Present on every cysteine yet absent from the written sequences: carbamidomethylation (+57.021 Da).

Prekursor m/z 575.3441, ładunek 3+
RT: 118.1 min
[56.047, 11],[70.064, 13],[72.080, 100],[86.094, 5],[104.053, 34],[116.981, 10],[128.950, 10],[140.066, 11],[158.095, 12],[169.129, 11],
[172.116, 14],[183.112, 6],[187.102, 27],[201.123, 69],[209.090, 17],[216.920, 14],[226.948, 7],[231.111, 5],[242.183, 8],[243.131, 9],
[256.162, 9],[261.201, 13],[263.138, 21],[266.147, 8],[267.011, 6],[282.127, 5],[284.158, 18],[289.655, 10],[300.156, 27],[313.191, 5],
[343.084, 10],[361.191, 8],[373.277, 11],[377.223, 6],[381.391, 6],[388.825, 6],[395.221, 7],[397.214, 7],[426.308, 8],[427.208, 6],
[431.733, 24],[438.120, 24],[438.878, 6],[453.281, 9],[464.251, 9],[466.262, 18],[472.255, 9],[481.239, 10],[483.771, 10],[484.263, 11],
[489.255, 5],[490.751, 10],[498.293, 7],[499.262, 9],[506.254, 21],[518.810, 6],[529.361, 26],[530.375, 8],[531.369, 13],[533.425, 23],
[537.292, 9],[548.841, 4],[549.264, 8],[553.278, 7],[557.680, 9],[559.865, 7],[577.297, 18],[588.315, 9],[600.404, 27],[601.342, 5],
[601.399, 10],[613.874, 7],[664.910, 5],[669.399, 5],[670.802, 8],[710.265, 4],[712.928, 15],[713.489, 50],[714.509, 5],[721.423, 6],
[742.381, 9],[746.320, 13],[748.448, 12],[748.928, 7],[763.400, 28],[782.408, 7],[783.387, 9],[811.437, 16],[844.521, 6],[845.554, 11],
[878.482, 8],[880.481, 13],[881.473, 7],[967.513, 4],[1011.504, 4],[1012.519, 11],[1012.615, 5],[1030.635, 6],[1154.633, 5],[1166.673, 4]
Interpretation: VEAPTPVSVMLAGVLLK
Est. probability: 90%
Mods: none; Precursor error: +8.7 ppm; Explained intensity: 41%; Source protein: NADH dehydrogenase, subunit M (Ubiquinone) (nuoM, I3R393); Residues: 251-267; Protein's organism: Haloferax mediterranei; Neutral mass: 1723.010 Da; Specificity: one end was not made by the enzyme
Peak assignments: {"y3": 373.277, "y5": 529.361, "y6": 600.404, "y7": 713.489, "y8": 844.521, "y10": 1030.635, "y12²⁺": 613.874, "y14²⁺": 712.928, "y15²⁺": 748.448, "b3": 300.156, "b4": 397.214, "b9": 880.481, "b10": 1011.504, "y2-H2O": 242.183, "y10-H2O": 1012.615, "b6-H2O": 577.297, "b8-H2O": 763.400, "a2": 201.123, "PVS-H2O internal": 266.147, "PVS internal": 284.158, "immonium P": 70.064, "immonium V": 72.080, "immonium L/I": 86.094, "immonium M": 104.053}

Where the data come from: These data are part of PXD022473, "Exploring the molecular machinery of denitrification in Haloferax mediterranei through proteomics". Sampled organism(s): Haloferax mediterranei ATCC 33500. The study characterises the membrane proteome of the haloarchaeon Haloferax mediterranei grown anaerobically with nitrate (denitrifying conditions). Membranes were solubilised with Triton X-100 into micelles, which were enriched for denitrification enzymes by two anion-exchange chromatography steps, and the crude extract and eluates were analysed by LC-MS/MS. Sample details: strain: R-4 (ATCC 33500); material: membrane fraction (detergent micelles); genotype: wild type; treatment: anaerobic with 50 mM nitrate (denitrifying); time: 6 days anaerobic incubation; medium: 20% salt water with 0.5% yeast extract; extract: Triton X-100 solubilised membrane proteins; method: reversed-phase peptide LC, positive ESI QTOF, Auto MS/MS. The protease here was trypsin. Fragmentation by CID.